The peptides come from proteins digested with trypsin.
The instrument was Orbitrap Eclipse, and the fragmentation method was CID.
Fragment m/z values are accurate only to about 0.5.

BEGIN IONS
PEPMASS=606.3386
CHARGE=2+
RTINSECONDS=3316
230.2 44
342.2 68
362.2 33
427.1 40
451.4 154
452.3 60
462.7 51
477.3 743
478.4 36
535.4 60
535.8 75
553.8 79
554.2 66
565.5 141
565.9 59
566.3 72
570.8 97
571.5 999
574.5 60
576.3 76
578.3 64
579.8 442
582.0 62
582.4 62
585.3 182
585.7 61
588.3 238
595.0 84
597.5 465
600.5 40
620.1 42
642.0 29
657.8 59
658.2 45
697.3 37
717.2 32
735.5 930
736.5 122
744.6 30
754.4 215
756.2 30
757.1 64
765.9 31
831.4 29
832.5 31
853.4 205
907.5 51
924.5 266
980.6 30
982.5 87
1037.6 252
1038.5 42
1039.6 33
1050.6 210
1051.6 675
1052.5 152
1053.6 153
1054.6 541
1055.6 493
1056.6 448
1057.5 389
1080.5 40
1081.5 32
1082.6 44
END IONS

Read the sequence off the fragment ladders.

The 2+ precursor ion, m/z 606.3386, has neutral mass 1210.663 Da.

Take a proton (1.007) as the start and read the b series from the N-terminus:
b1 362.2: +361.2 = G with the terminal +304.21
b2 477.3: +115.1 = D
b4 697.3: +220.0 = a gap that could be G + Y
b5 754.4: +57.1 = G
b6 853.4: +99.0 = V
b7 924.5: +71.1 = A
b8 1037.6: +113.1 = L/I
Gap between the last b ion and the whole peptide (MH+, less water): 156.1 = R

Combined: [TMTpro]-GD<220.0>GVALR. These steps give only the mass of each gap. Any L could be I.

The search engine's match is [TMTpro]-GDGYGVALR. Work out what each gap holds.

Gap 220.0 -> GY (220.085)
Whole peptide: calculated 1210.663 Da, measured 1210.663.

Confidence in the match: almost certain, 99%
Ions assigned:
735.5: y(7)
477.3: b(2)
597.5: p-H2O++
924.5: b(7)
1037.6: b(8)
754.4: b(5)
853.4: b(6)
736.5: y(7) M+1
342.2: y(3)-NH3
1038.5: b(8) M+1
697.3: b(4)
478.4: b(2) M+1
362.2: b(1)
832.5: y(8)-H2O